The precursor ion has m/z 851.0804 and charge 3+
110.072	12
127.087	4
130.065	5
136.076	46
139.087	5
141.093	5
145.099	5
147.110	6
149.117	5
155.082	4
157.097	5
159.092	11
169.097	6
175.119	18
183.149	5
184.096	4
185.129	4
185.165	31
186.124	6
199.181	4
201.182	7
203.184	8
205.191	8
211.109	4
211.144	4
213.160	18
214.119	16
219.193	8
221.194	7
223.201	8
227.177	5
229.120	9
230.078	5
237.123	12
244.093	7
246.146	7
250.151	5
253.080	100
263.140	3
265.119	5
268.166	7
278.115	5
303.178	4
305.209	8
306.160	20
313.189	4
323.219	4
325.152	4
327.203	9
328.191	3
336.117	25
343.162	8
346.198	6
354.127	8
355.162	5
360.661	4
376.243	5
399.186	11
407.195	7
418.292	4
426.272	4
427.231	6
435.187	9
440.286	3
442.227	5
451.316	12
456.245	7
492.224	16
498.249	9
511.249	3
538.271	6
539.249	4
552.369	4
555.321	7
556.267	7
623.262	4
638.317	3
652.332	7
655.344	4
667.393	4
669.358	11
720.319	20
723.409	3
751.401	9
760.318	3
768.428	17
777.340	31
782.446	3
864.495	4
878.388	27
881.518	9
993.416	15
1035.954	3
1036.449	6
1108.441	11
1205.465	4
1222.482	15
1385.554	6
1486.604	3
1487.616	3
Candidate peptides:
* IVENVNVIIATYNDDTGPMGEMR (0.99)
Modifications: none
Elemental formula: C108H175N29O38S2
Precursor mass error: +3.9 ppm
Intensity explained: 44%
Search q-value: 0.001
Observed mass: 2550.219 Da
Order not shown by the fragments: I1-V2, E3-N4, I9-A10, G20-E21
Ions assigned:
175.119  y1
306.160  y2
492.224  y4
623.262  y5
720.319  y6
360.661  y6++
777.340  y7
878.388  y8
993.416  y9
1108.441  y10
1222.482  y11
1385.554  y12
1486.604  y13
213.160  b2
456.245  b4
555.321  b5
669.358  b6
768.428  b7
881.518  b8
760.318  y7-NH3
1205.465  y11-NH3
652.332  b6-NH3
751.401  b7-NH3
864.495  b8-NH3
185.165  a2
313.189  internal VNV
325.152  internal VEN-H2O
327.203  internal NVI
343.162  internal VEN
426.272  internal VNVI
427.231  internal NVNV
440.286  internal NVII
136.076  immonium Y
1487.616  y13 iso1

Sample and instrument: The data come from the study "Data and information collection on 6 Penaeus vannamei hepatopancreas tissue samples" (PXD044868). The material is from Penaeus vannamei. Recorded for this sample: material: hepatopancreas; treatment: white spot syndrome virus infection; time: 12 h post infection. enzyme=trypsin. Instrument = Q Exactive HF.